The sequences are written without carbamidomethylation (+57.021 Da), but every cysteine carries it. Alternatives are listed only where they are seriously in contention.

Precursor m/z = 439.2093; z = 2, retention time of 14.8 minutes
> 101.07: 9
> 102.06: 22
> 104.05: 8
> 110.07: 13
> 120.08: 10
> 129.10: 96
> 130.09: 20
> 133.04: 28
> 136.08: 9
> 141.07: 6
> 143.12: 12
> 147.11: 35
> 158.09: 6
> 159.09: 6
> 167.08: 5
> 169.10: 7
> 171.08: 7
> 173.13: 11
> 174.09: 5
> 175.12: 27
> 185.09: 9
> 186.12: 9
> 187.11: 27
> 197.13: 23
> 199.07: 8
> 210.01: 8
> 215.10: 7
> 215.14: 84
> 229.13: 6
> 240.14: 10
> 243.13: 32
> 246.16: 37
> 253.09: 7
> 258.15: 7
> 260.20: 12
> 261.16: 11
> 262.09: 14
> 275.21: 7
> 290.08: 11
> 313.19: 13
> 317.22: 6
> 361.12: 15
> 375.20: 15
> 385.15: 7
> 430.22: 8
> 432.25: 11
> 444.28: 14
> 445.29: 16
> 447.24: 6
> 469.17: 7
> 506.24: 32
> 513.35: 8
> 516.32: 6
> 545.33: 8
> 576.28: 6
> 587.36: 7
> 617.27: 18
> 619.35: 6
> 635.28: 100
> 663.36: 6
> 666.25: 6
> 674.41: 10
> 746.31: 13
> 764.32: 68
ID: LEEMEAR (near certain)
Mods: none
Molecular formula: C35H60N10O14S
Precursor mass error: +3.3 ppm
Intensity explained: 43%
Cleavages seen: 6 of 6
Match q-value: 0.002
Specificity: one end was not made by the enzyme
Matched peaks: imm(E) at 102.06, imm(M) at 104.05, y1-NH3 at 158.09, y1 at 175.12, a2 at 215.14, y2-NH3 at 229.13, b2 at 243.13, y2 at 246.16, y3 at 375.20, y4 at 506.24, y5-H2O at 617.27, y5 at 635.28, y6-H2O at 746.31, y6 at 764.32

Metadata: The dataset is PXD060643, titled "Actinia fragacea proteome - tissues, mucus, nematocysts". Sample from Actinia fragacea. Sample conditions: extract: SDT buffer protein extract, trypsin digest. Enzyme used for proteolysis: trypsin. Spectra from Q Exactive HF, fragmentation method HCD.